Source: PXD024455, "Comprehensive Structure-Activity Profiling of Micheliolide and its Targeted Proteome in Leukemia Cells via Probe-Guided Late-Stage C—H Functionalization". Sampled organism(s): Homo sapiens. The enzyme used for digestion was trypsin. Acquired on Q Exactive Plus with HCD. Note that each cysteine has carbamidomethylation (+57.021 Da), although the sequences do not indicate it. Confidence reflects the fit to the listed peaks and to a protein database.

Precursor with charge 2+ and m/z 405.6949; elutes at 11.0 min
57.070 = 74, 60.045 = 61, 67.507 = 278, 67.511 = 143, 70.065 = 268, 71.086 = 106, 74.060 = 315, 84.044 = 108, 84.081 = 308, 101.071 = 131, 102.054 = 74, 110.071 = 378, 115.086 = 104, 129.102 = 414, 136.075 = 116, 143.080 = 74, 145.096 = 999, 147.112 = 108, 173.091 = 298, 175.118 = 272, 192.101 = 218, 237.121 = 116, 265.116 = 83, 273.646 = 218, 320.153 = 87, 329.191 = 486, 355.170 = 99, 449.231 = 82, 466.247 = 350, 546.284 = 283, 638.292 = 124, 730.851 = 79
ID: TAGDHPGR
Match probability: 0.98
Theoretical neutral mass: 809.3780 Da
Precursor error: -3.4 ppm
Matched intensity: 52%
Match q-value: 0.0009
Source protein: Glutamine--fructose-6-phosphate aminotransferase [isomerizing] 1 (GFPT1, Q06210)
Observed mass: 809.375 Da
Peak labels: 70.065 = immonium P, 74.060 = a1, 110.071 = immonium H, 145.096 = a2, 173.091 = b2, 175.118 = y1, 329.191 = y3, 355.170 = y7(2+), 466.247 = y4, 638.292 = y6